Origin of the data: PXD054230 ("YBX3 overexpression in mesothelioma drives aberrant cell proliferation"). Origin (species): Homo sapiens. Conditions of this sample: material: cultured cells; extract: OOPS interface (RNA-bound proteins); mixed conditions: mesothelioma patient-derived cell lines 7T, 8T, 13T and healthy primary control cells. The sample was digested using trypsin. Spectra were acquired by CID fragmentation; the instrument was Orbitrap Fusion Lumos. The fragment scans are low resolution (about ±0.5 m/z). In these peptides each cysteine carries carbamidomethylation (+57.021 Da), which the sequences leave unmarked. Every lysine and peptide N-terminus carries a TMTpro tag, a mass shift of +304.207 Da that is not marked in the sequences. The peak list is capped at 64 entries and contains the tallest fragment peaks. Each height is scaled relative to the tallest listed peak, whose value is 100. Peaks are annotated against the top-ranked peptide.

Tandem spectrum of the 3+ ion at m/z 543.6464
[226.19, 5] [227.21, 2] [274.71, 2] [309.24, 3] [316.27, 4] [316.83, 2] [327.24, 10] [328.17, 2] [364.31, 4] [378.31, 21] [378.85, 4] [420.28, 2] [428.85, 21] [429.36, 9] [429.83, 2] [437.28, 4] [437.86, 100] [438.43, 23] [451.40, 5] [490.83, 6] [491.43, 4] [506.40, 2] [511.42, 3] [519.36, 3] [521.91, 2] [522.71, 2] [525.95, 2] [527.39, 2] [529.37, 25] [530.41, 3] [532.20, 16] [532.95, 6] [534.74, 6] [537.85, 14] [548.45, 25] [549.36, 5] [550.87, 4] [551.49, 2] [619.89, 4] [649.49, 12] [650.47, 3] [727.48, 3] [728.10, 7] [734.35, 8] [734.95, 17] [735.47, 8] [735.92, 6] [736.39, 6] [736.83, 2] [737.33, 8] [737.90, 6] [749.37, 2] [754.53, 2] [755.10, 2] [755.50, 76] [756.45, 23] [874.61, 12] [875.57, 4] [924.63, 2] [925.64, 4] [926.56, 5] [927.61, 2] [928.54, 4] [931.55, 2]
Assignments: y(1) = 451.40 | y(1)++ = 226.19 | y(2) = 548.45 | y(3) = 649.49 | y(5) = 874.61 | y(5)++ = 437.86 | y(7)++ = 550.87 | b(2) = 529.37 | b(4) = 755.50 | b(4)++ = 378.31 | b(6)++ = 490.83 | y(5)-H2O++ = 428.85 | b(2)-H2O = 511.42 | a(1) = 364.31 | prec-H2O+++ = 537.85 | y(2) 13C = 549.36 | y(3) 13C = 650.47 | b(4) 13C = 756.45 | y(5) 13C = 875.57
Rank 1: SHPEPQTPK
Confidence: almost certain, 98%
Competing matches: none found
Modifications: only the fixed ones; Formula: C60[13C]14H119N15[15N]4O21; Calculated mass: 1627.9179 Da; Precursor mass error: -0.3 ppm; Matched intensity: 63%; Cleavages seen: 5 of 8; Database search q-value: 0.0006; Protein match: Trans-Golgi network integral membrane protein 2 (TGOLN2, O43493); Position in protein: 56-64; Taxon: Homo sapiens; Residues whose order the peaks leave open: S1-H2, P3-E4, P5-Q6